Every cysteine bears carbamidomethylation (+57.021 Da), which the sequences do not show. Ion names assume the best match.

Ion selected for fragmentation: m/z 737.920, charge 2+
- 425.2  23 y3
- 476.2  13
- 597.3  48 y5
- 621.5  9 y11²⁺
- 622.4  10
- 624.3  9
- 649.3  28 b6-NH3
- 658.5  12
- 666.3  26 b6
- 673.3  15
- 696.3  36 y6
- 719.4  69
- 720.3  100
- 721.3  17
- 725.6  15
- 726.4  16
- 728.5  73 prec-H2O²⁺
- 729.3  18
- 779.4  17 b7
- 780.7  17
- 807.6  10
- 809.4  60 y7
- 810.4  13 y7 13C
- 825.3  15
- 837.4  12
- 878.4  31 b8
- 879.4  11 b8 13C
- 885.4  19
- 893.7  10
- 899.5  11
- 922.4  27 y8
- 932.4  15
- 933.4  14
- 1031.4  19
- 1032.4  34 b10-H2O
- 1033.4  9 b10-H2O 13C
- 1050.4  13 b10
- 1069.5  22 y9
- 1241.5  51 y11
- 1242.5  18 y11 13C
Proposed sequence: TK[Label:2H(4)]GDFILVGDLMR[Label:13C(6)] - secure
Mods: a SILAC label on K2 and a heavy SILAC label on R13; Intensity explained: 56%; Bonds covered: 7 of 12; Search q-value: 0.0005; Protein match: DNA damage-binding protein 1 (DDB1, Q16531); Position in protein: 916-928; Protein's organism: Homo sapiens

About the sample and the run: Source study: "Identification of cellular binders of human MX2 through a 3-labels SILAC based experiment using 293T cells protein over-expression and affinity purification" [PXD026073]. Biological source: Homo sapiens. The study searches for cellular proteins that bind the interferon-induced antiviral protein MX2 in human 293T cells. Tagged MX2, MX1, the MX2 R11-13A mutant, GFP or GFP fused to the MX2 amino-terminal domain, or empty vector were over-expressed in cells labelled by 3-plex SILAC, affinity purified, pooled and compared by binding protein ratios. The sample: strain: 293T; material: cell lysate; extract: streptavidin affinity purification. Digestion of the proteins employed trypsin. The instrument was LTQ Orbitrap Velos. Fragment masses are of low resolution, good to about 0.5 m/z.